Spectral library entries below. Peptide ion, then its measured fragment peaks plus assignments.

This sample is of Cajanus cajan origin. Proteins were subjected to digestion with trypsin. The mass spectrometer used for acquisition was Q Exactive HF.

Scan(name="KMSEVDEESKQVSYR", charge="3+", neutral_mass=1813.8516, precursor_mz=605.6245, mass=[276.16, 492.23, 652.34, 258.14, 387.19, 587.31, 312.15, 524.28, 867.47, 259.09, 147.11, 1240.58, 217.08, 425.21, 405.20, 183.11, 346.12, 459.21, 780.44, 201.12, 175.12, 778.36, 302.55, 431.21, 130.09, 330.17, 996.51, 1125.56, 843.88, 670.33, 620.80, 215.12, 474.22, 778.79, 441.20, 136.08, 635.31, 330.11, 563.28, 189.09], intensity=[100.00, 76.06, 73.98, 72.79, 67.17, 46.15, 44.84, 40.49, 39.49, 37.95, 36.41, 33.74, 33.28, 33.20, 32.18, 31.16, 27.69, 26.66, 26.48, 25.35, 25.23, 23.33, 23.09, 22.77, 21.07, 20.54, 20.28, 12.85, 12.22, 10.80, 10.74, 10.52, 9.59, 9.22, 8.58, 8.38, 7.78, 7.69, 7.47, 7.38], ion=["", "", "y5", "", "", "", "", "y4", "y7", "", "", "y10", "", "y3", "", "", "internal-EES", "", "y6", "", "y1", "y13^2+", "", "", "", "", "y8", "y9", "y14^2+", "y11^2+", "y10^2+", "", "internal-EESK", "", "", "imm(Y)", "y5-17", "", "y9^2+", ""])
Estimated probability: 99%

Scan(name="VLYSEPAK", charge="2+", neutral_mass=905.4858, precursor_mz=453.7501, mass=[315.20, 694.34, 185.16, 531.28, 147.11, 136.08, 807.42, 426.23, 187.14, 218.15, 386.21, 213.16, 620.31, 661.27, 169.10, 130.09, 501.24, 297.19, 224.13, 444.24, 249.16, 141.10, 676.33, 362.13, 175.12, 187.11, 380.17, 233.09, 200.14, 379.67, 223.11, 251.10, 230.10, 143.12, 314.13, 227.10, 380.14, 307.14, 217.08, 548.24], intensity=[100.00, 71.04, 67.33, 25.22, 23.29, 23.19, 18.13, 17.72, 17.63, 16.97, 15.73, 14.61, 12.46, 12.17, 9.78, 9.56, 6.54, 6.41, 6.30, 6.10, 5.83, 5.79, 5.73, 5.56, 5.15, 4.97, 4.46, 4.41, 4.21, 4.09, 3.47, 3.46, 3.07, 3.05, 2.92, 2.89, 2.83, 2.52, 1.57, 1.57], ion=["y3", "y6", "a2", "y5", "y1", "imm(Y)", "y7", "y4-18", "", "y2", "", "b2", "", "", "internal-PA", "y1-17", "", "y3-18", "", "y4", "", "internal-PA-28", "y6-18", "internal-YSE-18", "", "", "", "internal-YS-18", "y2-18", "", "internal-YS-28", "internal-YS", "", "", "internal-SEP", "internal-EP", "internal-YSE", "", "internal-SE", ""])
Estimated probability: 99%

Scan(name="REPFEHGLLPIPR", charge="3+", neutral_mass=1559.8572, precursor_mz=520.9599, mass=[427.20, 482.31, 659.31, 398.69, 765.50, 827.39, 641.31, 255.15, 631.32, 595.39, 159.09, 469.75, 540.26, 272.17, 708.48, 530.27, 483.74, 928.43, 222.52, 175.12, 502.28, 187.14, 413.20, 286.15, 183.15, 384.69, 130.07, 469.22, 195.09, 185.16, 853.40, 321.16, 383.20, 142.12, 215.14, 299.06, 301.06, 132.08, 260.14, 338.18], intensity=[100.00, 77.88, 74.37, 55.18, 55.08, 47.75, 41.94, 30.03, 28.00, 26.95, 21.88, 21.56, 20.01, 17.69, 16.88, 16.41, 15.87, 15.69, 15.64, 14.69, 10.66, 10.53, 10.22, 9.75, 8.16, 7.78, 7.59, 7.44, 7.27, 7.21, 6.33, 6.27, 6.22, 6.10, 5.80, 5.80, 5.76, 5.67, 5.02, 5.00], ion=["b7^2+", "y4", "b5", "b6^2+", "y7", "", "b5-18", "y2-17", "a5", "y5", "", "", "", "y2", "y6", "b4", "b8^2+", "", "", "y1", "a4", "", "", "b2", "", "", "", "", "internal-HG", "", "b7", "b5-18^2+", "b3", "", "", "", "", "", "", ""])
Estimated probability: 99%

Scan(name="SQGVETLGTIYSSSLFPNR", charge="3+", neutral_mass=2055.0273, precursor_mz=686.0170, mass=[136.08, 386.21, 533.28, 907.46, 1070.53, 820.43, 222.61, 175.12, 646.37, 216.10, 733.40, 369.19, 229.15, 855.42, 837.41, 233.16, 968.50, 584.27, 874.45, 273.12, 316.10, 254.15, 697.35, 181.06, 1341.67, 1053.50, 889.45, 851.41, 249.16, 213.09, 173.13, 871.44, 451.17, 187.14, 212.10, 1094.52, 147.11, 428.21, 516.25, 754.37], intensity=[100.00, 97.31, 84.57, 78.76, 67.19, 62.99, 62.30, 45.02, 44.17, 43.43, 38.79, 29.03, 26.00, 22.94, 20.62, 20.56, 17.11, 8.53, 8.28, 8.15, 8.07, 8.04, 7.84, 7.82, 7.79, 7.56, 7.50, 7.37, 7.28, 7.27, 7.26, 7.17, 7.16, 7.15, 6.98, 6.90, 6.61, 6.53, 6.46, 6.43], ion=["imm(Y)", "y3", "y4", "y8", "y9", "y7", "", "y1", "y5", "b2", "y6", "y3-17", "", "b9-18", "", "", "b10-18", "b6-18", "", "b3", "", "", "b7-18", "", "y12", "y9-17", "y8-18", "", "", "", "", "", "", "", "internal-PN", "", "", "", "y4-17", "b8-18"])
Estimated probability: 99%

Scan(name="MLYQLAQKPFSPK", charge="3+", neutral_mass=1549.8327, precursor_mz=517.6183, mass=[217.14, 136.08, 575.32, 172.12, 292.13, 902.51, 244.17, 1015.59, 581.27, 181.10, 457.25, 694.35, 331.20, 215.14, 703.41, 793.42, 197.13, 405.21, 313.19, 245.13, 249.16, 169.13, 175.12, 147.11, 332.16, 563.82, 240.13, 814.45, 557.31, 460.25, 831.47, 226.15, 243.13, 494.24, 931.53, 275.10, 653.86, 563.33, 214.16, 239.15], intensity=[100.00, 96.48, 71.63, 67.92, 55.57, 48.22, 43.58, 39.18, 37.74, 34.99, 34.16, 24.56, 22.61, 21.44, 20.04, 19.70, 19.42, 18.69, 18.43, 16.53, 15.84, 15.80, 15.23, 12.49, 12.44, 12.20, 11.18, 11.11, 10.83, 10.29, 10.19, 9.37, 9.30, 8.99, 8.56, 8.16, 7.77, 7.57, 7.48, 7.14], ion=["a2", "imm(Y)", "y5", "", "internal-YQ", "y8", "y2", "y9", "", "", "", "b12-17^2+", "y3", "", "y6", "", "", "internal-LYQ", "y3-18", "b2", "", "", "", "y1", "internal-PFS", "y10-17^2+", "", "y7-17", "y5-18", "y4-18", "y7", "y2-18", "", "", "", "", "y11^2+", "y10-18^2+", "", ""])
Estimated probability: 99%

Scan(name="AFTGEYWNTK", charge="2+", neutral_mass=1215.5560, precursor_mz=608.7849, mass=[191.12, 998.46, 897.41, 362.20, 711.35, 548.28, 219.11, 544.31, 159.08, 248.16, 136.08, 288.12, 147.11, 840.39, 159.09, 1008.44, 244.17, 222.64, 345.18, 222.62, 130.09, 249.12, 531.26, 187.07, 919.53, 975.51, 176.11, 216.10, 451.18, 171.11, 322.15, 879.40, 230.15, 350.15, 344.19, 301.13, 221.13, 980.44, 243.11, 464.19], intensity=[100.00, 45.53, 44.95, 43.90, 40.50, 36.87, 31.42, 30.18, 26.46, 18.32, 17.58, 16.59, 16.15, 15.84, 15.52, 13.54, 13.37, 13.22, 12.81, 10.58, 10.10, 9.52, 8.76, 8.24, 7.95, 7.89, 6.92, 6.82, 6.79, 6.29, 6.08, 6.03, 6.02, 5.94, 5.89, 5.85, 5.76, 5.75, 5.73, 5.62], ion=["a2", "y8", "y7", "y3", "y5", "y4", "b2", "", "internal-TG", "y2", "imm(Y)", "internal-TGE", "y1", "y6", "imm(W)", "", "", "", "y3-17", "", "y1-17", "internal-FT", "y4-17", "internal-GE", "", "", "", "internal-NT", "internal-TGEY", "", "internal-YW-28", "y7-18", "y2-18", "internal-YW", "y3-18", "internal-WN", "internal-FT-28", "y8-18", "", "internal-YWN"])
Estimated probability: 99%